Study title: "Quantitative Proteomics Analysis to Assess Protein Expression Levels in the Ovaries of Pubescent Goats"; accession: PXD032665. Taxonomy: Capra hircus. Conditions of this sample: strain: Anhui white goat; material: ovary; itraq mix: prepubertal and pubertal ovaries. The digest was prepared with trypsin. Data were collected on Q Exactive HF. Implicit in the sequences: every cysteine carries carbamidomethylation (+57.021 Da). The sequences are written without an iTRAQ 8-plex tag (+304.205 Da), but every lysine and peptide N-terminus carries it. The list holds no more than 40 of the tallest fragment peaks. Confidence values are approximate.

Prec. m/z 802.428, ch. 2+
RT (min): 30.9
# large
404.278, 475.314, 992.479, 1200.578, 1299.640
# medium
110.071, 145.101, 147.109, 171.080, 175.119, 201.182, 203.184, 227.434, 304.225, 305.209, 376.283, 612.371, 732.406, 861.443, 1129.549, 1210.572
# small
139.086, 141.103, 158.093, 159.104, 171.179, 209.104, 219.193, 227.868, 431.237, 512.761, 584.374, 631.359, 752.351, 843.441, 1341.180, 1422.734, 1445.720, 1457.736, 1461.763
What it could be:
#1 VAHMETSLGQAR 99%
Backbone bonds with an ion: 8 of 11
Fragment assignments: b1 at 404.278; y11 at 1200.578; y9 at 992.479; b2 at 475.314; y10 at 1129.549; y7 at 732.406; y1 at 175.119; immonium H at 110.071; a1 at 376.283; y8 at 861.443; b3 at 612.371; y1-NH3 at 158.093; y6 at 631.359; y4 at 431.237; int(AH) at 209.104; a3 at 584.374; y8-H2O at 843.441